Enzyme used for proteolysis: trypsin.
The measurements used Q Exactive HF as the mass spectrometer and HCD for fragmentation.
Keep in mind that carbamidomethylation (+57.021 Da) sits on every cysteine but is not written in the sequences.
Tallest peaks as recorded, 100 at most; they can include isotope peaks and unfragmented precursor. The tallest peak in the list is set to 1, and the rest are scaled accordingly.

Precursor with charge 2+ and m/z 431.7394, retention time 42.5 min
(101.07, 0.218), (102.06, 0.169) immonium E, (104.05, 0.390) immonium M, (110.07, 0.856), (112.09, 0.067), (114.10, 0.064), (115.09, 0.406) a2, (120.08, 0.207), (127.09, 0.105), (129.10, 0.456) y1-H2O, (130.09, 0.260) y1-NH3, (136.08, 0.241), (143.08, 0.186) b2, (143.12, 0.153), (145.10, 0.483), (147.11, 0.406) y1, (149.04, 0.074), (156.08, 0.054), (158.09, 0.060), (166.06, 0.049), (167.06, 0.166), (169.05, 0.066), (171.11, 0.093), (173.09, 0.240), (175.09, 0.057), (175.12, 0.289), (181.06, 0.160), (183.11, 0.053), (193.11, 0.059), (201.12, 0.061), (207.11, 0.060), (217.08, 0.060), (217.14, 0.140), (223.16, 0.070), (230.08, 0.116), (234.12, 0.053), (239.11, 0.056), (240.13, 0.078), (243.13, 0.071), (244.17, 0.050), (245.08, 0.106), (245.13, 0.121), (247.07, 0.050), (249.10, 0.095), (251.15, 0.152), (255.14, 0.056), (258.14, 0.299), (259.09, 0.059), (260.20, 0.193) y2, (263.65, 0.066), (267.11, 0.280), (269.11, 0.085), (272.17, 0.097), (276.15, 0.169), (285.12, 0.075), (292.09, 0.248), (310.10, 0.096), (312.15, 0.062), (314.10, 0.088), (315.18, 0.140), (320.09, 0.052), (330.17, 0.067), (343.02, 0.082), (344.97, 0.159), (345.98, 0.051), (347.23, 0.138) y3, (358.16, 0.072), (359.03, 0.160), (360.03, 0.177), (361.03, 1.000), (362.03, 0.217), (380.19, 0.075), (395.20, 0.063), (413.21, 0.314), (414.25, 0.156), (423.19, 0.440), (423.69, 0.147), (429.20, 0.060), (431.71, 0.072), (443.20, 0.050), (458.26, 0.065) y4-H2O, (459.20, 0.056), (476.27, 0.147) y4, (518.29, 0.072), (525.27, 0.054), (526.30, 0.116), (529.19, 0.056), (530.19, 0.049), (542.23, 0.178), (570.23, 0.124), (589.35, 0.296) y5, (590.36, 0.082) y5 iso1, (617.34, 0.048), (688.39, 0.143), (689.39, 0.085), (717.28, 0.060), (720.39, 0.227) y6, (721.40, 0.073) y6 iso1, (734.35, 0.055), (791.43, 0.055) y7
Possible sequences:
1. AAMLESLK (99%)
Elemental formula: C37H67N9O12S
Monoisotopic mass: 861.4630 Da
Precursor error: +1.5 ppm
Bond coverage: 7 of 7
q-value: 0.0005
Neutral mass: 861.464 Da
Order not shown by the fragments: none